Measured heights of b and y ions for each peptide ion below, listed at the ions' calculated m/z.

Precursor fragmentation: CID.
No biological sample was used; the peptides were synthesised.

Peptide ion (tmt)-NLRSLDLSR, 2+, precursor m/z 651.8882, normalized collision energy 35
262.151 1 y2+
344.213 2 b1+
375.235 63 y3+
407.261 1 b5++
457.297 3 b2+
464.774 15 b6++
480.285 1 y8++
490.262 3 y4+
521.316 5 b7++
564.832 7 b8++
603.346 4 y5+
613.398 9 b3+
690.378 5 y6+
700.430 2 b4+
813.514 2 b5+
846.479 1 y7+
928.541 100 b6+
959.563 1 y8+
1041.625 2 b7+
1128.657 8 b8+

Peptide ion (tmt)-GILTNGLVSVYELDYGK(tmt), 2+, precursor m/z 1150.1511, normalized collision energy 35
376.276 22 y1+
400.276 10 b2+
433.297 14 y2+
513.360 17 b3+
596.361 100 y3+
614.407 16 b4+
701.377 2 y10++
711.387 22 y4+
728.450 32 b5+
785.472 35 b6+
786.430 13 y12++
824.472 24 y5+
893.975 8 y14++
898.556 59 b7+
953.514 19 y6+
997.624 70 b8+
1007.059 5 y16++
1084.656 22 b9+
1116.578 71 y7+
1183.725 25 b10+
1215.646 21 y8+
1302.678 71 y9+
1346.788 17 b11+
1401.746 35 y10+
1475.831 24 b12+
1514.830 14 y11+
1571.852 32 y12+
1588.915 10 b13+
1685.895 19 y13+
1703.942 44 b14+
1786.943 22 y14+
1867.005 10 b15+
1900.026 6 y15+
1924.026 5 b16+

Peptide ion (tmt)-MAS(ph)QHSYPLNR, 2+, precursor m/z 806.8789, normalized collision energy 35
361.211 4 b1+
375.201 3 y6++
402.246 2 y3+
432.248 6 b2+
499.299 22 y4+
591.259 1 y9++
599.246 1 b3+
606.260 1 b8++
662.362 13 y5+
719.823 6 b10++
727.305 5 b4+
749.394 100 y6+
864.364 5 b5+
886.453 6 y7+
951.396 1 b6+
1014.512 9 y8+
1114.459 6 b7+
1181.510 2 y9+
1438.639 4 b10+

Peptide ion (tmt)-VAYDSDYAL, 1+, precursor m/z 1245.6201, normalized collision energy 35
400.276 6 b2+
563.339 8 b3+
678.366 54 b4+
765.398 8 b5+
880.425 100 b6+
917.389 1 y8+
1043.488 63 b7+
1114.525 81 b8+

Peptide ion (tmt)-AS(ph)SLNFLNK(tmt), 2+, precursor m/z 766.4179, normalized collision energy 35
301.207 24 b1+
375.739 6 y4++
376.276 48 y1+
432.761 6 y5++
468.206 17 b2+
489.303 7 y6++
490.319 45 y2+
532.819 1 y7++
555.238 7 b3+
603.403 38 y3+
616.318 3 y8++
668.322 39 b4+
750.471 51 y4+
782.365 16 b5+
864.514 59 y5+
929.433 22 b6+
977.598 29 y6+
1042.517 24 b7+
1064.630 100 y7+
1156.560 19 b8+
1231.629 7 y8+

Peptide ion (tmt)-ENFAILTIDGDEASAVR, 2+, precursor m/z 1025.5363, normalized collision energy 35
359.213 4 b1+
432.257 1 y4+
460.209 1 y9++
473.256 6 b2+
503.294 8 y5+
620.324 15 b3+
632.336 34 y6+
691.361 32 b4+
747.363 2 y7+
789.412 1 y15++
804.385 100 y8+
846.434 2 y16++
917.529 29 b6+
919.412 15 y9+
1032.496 4 y10+
1131.661 3 b8+
1133.543 22 y11+
1246.688 65 b9+
1303.710 2 b10+
1359.711 13 y13+
1418.736 19 b11+
1430.749 9 y14+
1547.779 4 b12+
1577.817 3 y15+
1618.816 1 b13+
1691.860 5 y16+
1875.954 3 b16+

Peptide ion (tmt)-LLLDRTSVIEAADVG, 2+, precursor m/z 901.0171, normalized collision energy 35
343.254 2 b1+
456.338 2 b2+
564.353 2 b8++
569.422 1 b3+
620.895 3 b9++
684.449 12 b4+
685.416 17 b10++
720.935 13 b11++
729.894 4 y14++
756.453 19 b12++
813.967 100 b13++
840.550 1 b5+
860.436 1 y9+
863.501 28 b14++
1117.585 4 y11+
1127.699 2 b8+
1240.783 2 b9+
1369.825 1 b10+
1458.780 1 y14+

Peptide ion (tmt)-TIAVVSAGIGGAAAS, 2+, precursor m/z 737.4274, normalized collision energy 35
433.204 6 y6+
444.302 3 b2+
515.339 6 b3+
546.288 3 y7+
603.310 9 y8+
614.407 100 b4+
674.347 9 y9+
713.476 39 b5+
761.379 15 y10+
800.508 3 b6+
860.447 6 y11+
871.545 9 b7+
928.567 6 b8+
1041.651 18 b9+
1098.672 6 b10+
1226.731 6 b12+

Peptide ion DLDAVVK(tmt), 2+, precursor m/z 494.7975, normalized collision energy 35
229.118 3 b2+
344.145 5 b3+
376.276 58 y1+
380.742 7 y5++
415.182 23 b4+
437.284 3 y6++
475.344 100 y2+
514.251 82 b5+
574.413 21 y3+
613.319 36 b6+
645.450 7 y4+
760.477 5 y5+

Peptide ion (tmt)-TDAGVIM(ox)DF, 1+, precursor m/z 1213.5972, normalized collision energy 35
428.149 4 y3+
446.245 45 b2+
517.282 17 b3+
574.303 30 b4+
673.372 89 b5+
768.360 4 y7+
786.456 99 b6+
883.387 1 y8+
933.491 18 b7+
1048.518 100 b8+

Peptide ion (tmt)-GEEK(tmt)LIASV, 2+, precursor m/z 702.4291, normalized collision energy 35
287.192 2 b1+
416.234 8 b2+
430.294 1 y6++
451.771 18 b4++
494.816 7 y7++
508.313 74 b5++
545.277 10 b3+
564.855 100 b6++
600.374 86 b7++
643.890 50 b8++
859.581 11 y6+
902.535 2 b4+
988.624 8 y7+
1015.619 4 b5+
1117.667 1 y8+
1128.703 3 b6+
1199.740 1 b7+

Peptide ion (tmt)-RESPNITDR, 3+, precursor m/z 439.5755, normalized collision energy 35
175.119 21 y1+
193.639 3 b1++
258.161 4 b2++
290.146 2 y2+
301.677 5 b3++
350.203 4 b4++
358.190 5 y6++
386.271 1 b1+
391.194 12 y3+
407.224 11 b5++
463.766 6 b6++
504.278 8 y4+
514.290 7 b7++
515.314 1 b2+
571.804 100 b8++
602.346 1 b3+
618.321 4 y5+
715.373 5 y6+
802.405 3 y7+
813.442 1 b5+

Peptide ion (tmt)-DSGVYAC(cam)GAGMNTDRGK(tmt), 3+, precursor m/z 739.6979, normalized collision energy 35
295.203 47 y3++
345.197 23 b1+
376.276 67 y1+
403.240 7 y5++
432.229 17 b2+
433.297 30 y2+
460.262 10 y6++
489.251 20 b3+
525.782 13 y7++
554.293 13 y8++
588.319 47 b4+
589.398 40 y3+
618.322 27 y10++
698.337 67 y11++
704.425 63 y4+
751.382 33 b5+
805.473 13 y5+
815.387 63 y13++
822.419 33 b6+
864.922 13 y14++
892.898 23 b15++
893.432 50 y15++
919.516 17 y6+
921.409 23 b16++
936.948 100 y16++
982.450 13 b7+
1039.472 7 b8+
1050.556 7 y7+
1107.578 10 y8+
1110.509 13 b9+
1167.530 13 b10+
1178.615 7 y9+
1235.636 10 y10+
1298.571 3 b11+
1628.688 17 b14+
1629.767 13 y13+

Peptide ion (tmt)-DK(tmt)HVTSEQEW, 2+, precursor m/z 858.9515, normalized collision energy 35
345.197 19 b1+
462.198 1 y3+
520.319 11 b5++
563.835 7 b6++
628.356 31 b7++
678.273 13 y5+
686.857 3 y9++
692.385 82 b8++
702.455 8 b2+
756.907 100 b9++
779.321 4 y6+
839.514 14 b3+
938.582 19 b4+
1015.448 5 y8+
1039.630 7 b5+
1126.662 2 b6+
1255.705 9 b7+
1372.706 17 y9+
1383.763 2 b8+